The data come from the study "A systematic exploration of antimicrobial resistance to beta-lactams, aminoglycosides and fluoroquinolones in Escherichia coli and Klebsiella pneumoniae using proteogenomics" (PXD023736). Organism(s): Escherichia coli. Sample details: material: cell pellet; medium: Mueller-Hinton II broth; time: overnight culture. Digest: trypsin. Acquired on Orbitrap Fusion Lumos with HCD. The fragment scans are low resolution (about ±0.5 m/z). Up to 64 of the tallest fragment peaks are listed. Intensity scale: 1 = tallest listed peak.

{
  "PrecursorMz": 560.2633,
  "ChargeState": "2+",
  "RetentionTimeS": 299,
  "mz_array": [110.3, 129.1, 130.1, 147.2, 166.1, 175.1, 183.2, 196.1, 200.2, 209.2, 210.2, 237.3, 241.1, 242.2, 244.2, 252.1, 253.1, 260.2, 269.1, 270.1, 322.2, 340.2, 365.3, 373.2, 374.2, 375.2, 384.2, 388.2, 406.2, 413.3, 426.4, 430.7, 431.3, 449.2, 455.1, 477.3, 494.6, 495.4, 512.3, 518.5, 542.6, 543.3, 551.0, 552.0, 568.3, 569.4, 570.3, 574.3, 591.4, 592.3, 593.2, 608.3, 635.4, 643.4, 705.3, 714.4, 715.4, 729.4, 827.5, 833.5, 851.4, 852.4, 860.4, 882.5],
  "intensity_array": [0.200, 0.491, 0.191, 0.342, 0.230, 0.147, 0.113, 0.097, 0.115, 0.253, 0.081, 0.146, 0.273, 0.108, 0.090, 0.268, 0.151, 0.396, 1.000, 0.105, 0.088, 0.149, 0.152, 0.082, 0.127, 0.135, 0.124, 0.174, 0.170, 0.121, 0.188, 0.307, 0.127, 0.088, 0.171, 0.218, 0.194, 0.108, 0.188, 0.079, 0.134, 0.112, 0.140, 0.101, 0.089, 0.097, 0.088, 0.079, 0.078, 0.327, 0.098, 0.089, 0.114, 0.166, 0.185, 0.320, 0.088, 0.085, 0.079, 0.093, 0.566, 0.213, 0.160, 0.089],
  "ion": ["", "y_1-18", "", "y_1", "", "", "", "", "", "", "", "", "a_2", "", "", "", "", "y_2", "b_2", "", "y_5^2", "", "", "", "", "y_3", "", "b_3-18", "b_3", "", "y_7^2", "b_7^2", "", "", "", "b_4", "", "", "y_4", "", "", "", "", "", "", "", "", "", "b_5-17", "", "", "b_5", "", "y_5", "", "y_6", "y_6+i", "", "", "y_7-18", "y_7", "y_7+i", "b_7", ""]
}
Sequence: MHHAMHDLK
How sure: 0.99
Alternatives: none found
Matched intensity: 50% | Protein match: Fumarate reductase subunit D (frdD, P0A8Q4) | Residues: 83-91 | Taxon: Escherichia coli | Precursor neutral mass: 1118.512 Da